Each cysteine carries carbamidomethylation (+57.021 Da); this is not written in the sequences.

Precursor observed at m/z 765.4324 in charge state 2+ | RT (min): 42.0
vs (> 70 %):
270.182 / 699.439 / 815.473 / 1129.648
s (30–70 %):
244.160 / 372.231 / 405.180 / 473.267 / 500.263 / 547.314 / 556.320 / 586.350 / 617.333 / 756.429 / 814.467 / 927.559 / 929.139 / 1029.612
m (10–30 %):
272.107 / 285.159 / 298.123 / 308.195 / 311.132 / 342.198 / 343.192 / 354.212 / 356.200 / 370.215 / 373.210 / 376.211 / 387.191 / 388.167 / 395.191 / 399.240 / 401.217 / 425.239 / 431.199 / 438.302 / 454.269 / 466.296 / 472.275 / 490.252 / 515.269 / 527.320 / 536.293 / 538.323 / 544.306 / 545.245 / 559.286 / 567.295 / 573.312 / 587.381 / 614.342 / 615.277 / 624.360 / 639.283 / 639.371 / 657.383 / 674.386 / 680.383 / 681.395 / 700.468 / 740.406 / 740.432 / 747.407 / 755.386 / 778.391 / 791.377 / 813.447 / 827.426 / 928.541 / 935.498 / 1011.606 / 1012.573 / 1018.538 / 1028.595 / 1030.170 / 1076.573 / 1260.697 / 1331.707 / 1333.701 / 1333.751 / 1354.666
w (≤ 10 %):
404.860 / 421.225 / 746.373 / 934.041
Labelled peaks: 270.18 -> b_3, 354.21 -> y_3-H2O, 372.23 -> y_3, 401.22 -> b_4, 405.18 -> int. AMTT, 473.27 -> y_4, 556.32 -> y_10-H2O++, 586.35 -> y_5, 699.44 -> y_6, 756.43 -> parent-H2O++, 814.47 -> y_7, 927.56 -> y_8, 1028.60 -> y_9, 1129.65 -> y_10, 1260.70 -> y_11, 1331.71 -> y_12
Possible identities: {"VVAMTTLDLLTQPK": "99%"}
Modifications: none; Formula: C68H120N16O21S; Calculated monoisotopic mass: 1528.8535 Da; Share of listed intensity explained: 33%; Source protein: Aminobenzoyl-glutamate utilization protein B (CCNA_01625, A0A0H3C7W5); Residues: 448-461; Protein's organism: Caulobacter vibrioides; Precursor neutral mass: 1528.850 Da; Stretches of unproven order: Q12-K14

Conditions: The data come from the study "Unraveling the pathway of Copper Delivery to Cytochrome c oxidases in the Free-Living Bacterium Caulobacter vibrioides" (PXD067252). The biological material was derived from Caulobacter vibrioides NA1000. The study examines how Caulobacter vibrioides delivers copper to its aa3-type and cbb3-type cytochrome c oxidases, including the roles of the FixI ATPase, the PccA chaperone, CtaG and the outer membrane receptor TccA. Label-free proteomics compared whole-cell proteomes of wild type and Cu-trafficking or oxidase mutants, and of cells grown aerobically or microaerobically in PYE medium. Sample conditions: strain: NA1000; material: whole cells. The protease used was trypsin. For these measurements the instrument was timsTOF Pro.